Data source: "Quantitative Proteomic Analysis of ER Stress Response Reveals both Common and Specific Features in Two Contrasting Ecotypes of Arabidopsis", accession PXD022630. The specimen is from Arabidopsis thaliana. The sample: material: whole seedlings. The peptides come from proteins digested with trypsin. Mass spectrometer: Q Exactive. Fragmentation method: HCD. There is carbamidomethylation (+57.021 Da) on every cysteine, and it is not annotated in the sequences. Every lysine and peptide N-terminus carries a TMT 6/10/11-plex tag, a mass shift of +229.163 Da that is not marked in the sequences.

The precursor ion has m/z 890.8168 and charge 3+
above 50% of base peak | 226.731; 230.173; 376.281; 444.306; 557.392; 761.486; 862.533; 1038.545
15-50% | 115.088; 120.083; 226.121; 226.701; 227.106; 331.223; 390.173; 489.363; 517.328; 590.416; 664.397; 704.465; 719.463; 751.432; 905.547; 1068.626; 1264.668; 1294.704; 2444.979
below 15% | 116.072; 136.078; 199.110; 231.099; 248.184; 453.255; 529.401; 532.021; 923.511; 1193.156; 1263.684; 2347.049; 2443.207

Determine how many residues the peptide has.
Its length is 19 residues.

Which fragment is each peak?
376.281 = y1 +K; 489.363 = y2 +L; 590.416 = y3 +T; 719.463 = y4 +E; 905.547 = y5 +W; 1068.626 = y6 +Y; 1294.704 = y8 +PE; 517.328 = b3 +SSL; 664.397 = b4 +F; 751.432 = b5 +S; 923.511 = b7 +AT; 1038.545 = b8 +D; 1263.684 = b10 +PQ; 390.173 = internal-PEY; 120.083 = immonium F; 136.078 = immonium Y; 230.173 = whole tag; 1264.668 = b10 13C

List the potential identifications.
SSLFSATDPQIPEYWETLK (confidence 99%)

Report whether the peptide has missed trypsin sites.
It has none.

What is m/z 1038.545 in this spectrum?
Ion b8 is the peak at m/z 1038.545: the first 8 residues (SSLFSATD), charge 1+.

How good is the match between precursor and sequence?
Taking 890.8071 as the calculated m/z, the error equals +10.9 ppm.

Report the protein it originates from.
Dehydrogenase/reductase SDR family member FEY (FEY, F4JJR8), residues 293 to 311; number of other genes with the same peptide: 1.